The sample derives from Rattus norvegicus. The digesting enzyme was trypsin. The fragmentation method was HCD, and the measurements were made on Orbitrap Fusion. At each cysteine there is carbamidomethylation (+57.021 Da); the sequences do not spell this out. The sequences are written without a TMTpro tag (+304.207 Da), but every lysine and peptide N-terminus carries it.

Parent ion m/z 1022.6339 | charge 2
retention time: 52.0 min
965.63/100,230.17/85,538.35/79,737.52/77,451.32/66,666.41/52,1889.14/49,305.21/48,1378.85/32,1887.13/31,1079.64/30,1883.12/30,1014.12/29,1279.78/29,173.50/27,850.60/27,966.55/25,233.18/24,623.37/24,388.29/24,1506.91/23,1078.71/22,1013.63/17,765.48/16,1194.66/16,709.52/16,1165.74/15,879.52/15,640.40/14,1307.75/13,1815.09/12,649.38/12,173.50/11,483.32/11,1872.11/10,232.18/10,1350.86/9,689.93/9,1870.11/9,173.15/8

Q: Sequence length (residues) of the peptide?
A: 10 residues.

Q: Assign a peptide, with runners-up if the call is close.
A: KLDLSNVQSK
Confidence: 99%

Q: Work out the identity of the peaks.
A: y(1) +K (451.32), y(2) +S (538.35), y(3) +Q (666.41), y(4) +V (765.48), y(5) +N (879.52), y(6) +S (966.55), y(7) +L (1079.64), y(8) +D (1194.66), y(9) +L (1307.75), b(1) +K (737.52), b(2) +L (850.60), b(3) +D (965.63), b(4) +L (1078.71), b(5) +S (1165.74), b(6) +N (1279.78), b(6) 2+ (640.40), b(7) +V (1378.85), b(7) 2+ (689.93), b(8) +Q (1506.91), y(3)-NH3 (649.38), a(1) (709.52), a(7) (1350.86), precursor-H2O 2+ (1013.63), precursor-NH3 2+ (1014.12), tag ion (305.21)

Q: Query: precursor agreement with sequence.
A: The error is +1.1 ppm, given a calculated m/z of 1022.6328.